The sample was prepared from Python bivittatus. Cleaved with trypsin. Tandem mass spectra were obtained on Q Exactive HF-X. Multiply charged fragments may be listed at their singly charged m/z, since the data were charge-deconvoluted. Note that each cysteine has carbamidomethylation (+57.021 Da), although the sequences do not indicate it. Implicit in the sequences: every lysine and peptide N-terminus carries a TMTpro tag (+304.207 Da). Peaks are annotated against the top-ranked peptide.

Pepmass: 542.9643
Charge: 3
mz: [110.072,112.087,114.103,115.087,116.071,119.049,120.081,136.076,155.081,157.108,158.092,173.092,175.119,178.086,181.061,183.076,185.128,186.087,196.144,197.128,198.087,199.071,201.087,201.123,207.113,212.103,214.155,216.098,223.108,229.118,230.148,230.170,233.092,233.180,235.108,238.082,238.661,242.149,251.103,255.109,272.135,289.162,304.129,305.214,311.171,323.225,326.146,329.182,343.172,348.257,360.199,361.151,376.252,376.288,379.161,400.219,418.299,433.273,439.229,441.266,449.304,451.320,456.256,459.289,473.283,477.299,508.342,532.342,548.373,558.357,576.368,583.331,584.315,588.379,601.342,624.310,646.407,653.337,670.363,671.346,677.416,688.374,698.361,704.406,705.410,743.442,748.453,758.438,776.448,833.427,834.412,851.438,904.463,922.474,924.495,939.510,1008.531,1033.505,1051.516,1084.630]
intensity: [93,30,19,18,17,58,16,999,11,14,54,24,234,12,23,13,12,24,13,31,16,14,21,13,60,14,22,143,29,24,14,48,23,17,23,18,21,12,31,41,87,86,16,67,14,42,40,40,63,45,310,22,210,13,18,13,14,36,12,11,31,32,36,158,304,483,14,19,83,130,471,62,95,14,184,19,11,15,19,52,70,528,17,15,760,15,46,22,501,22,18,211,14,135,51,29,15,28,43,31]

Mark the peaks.
imm R-NH3 = 112.087, imm Y = 136.076, y1-H2O = 157.108, y1-NH3 = 158.092, EA-CO internal = 173.092, y1 = 175.119, EA-H2O internal = 183.076, IA internal = 185.128, AN internal = 186.087, SQ-H2O internal = 198.087, EA internal = 201.087, TV internal = 201.123, AY-CO internal = 207.113, QI-CO internal = 214.155, SQ internal = 216.098, YS-CO internal = 223.108, VE internal = 229.118, YS-H2O internal = 233.092, AY internal = 235.108, QI internal = 242.149, YS internal = 251.103, y2-NH3 = 272.135, y2 = 289.162, whole tag = 305.214, SQI-H2O internal = 311.171, SQI internal = 329.182, y3-NH3 = 343.172, a1 = 348.257, y3 = 360.199, YSQ-H2O internal = 361.151, b1 = 376.252, YSQ internal = 379.161, SQIA internal = 400.219, a2 = 449.304, y4-NH3 = 456.256, b2-H2O = 459.289, y4 = 473.283, b2 = 477.299, a3 = 548.373, b3-H2O = 558.357, b3 = 576.368, y5-NH3 = 584.315, y5 = 601.342, y6-H2O = 670.363, y6-NH3 = 671.346, a4 = 677.416, y6 = 688.374, b4 = 705.410, a5 = 748.453, b5-H2O = 758.438, b5 = 776.448, y7-H2O = 833.427, y7-NH3 = 834.412, y7 = 851.438, y8-H2O = 904.463, y8 = 922.474, b6 = 939.510, b7-H2O = 1008.531, y9-H2O = 1033.505, y9 = 1051.516

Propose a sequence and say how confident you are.
ATVEAYSQIANR
Certainty: 99%